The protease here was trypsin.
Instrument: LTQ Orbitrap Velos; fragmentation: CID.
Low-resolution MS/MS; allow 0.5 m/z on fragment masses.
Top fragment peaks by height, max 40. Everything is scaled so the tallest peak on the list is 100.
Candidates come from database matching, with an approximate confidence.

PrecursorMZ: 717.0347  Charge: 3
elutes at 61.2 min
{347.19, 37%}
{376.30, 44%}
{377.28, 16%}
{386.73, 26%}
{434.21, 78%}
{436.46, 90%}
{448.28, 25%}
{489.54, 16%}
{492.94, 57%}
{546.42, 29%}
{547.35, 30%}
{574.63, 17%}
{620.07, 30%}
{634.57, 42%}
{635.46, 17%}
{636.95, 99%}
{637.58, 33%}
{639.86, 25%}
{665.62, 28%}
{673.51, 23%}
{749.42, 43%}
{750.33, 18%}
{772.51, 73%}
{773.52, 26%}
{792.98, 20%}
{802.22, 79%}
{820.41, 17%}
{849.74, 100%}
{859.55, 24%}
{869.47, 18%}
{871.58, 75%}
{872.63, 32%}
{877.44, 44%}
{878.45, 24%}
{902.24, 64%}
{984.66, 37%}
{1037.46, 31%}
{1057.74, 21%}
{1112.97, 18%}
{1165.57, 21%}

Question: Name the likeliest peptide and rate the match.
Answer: (tmt)-FAPGAVVLQC(cam)GADSLSGDR (prob. 99%)

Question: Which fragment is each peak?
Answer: y_3 = 347.19 | y_4 = 434.21 | b_2 = 448.28 | y_5 = 547.35 | b_10++ = 636.95 | y_12++ = 639.86 | b_11++ = 665.62 | b_5 = 673.51 | y_7 = 749.42 | y_7 13C = 750.33 | b_6 = 772.51 | b_6 13C = 773.52 | b_14-H2O++ = 792.98 | b_14++ = 802.22 | y_8 = 820.41 | b_15-H2O++ = 849.74 | b_7 = 871.58 | b_7 13C = 872.63 | y_9 = 877.44 | y_9 13C = 878.45 | b_16++ = 902.24 | b_8 = 984.66 | y_10 = 1037.46 | y_11 = 1165.57

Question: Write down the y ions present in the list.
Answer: y3, y4, y5, y7, y8, y9, y10, y11 and y12.

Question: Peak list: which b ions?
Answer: b2, b5, b6, b7, b8, b10, b11, b14 and b16.

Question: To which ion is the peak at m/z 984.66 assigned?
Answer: The peak at m/z 984.66 is the ion b_8, which here means the first 8 residues (FAPGAVVL), charge 1+.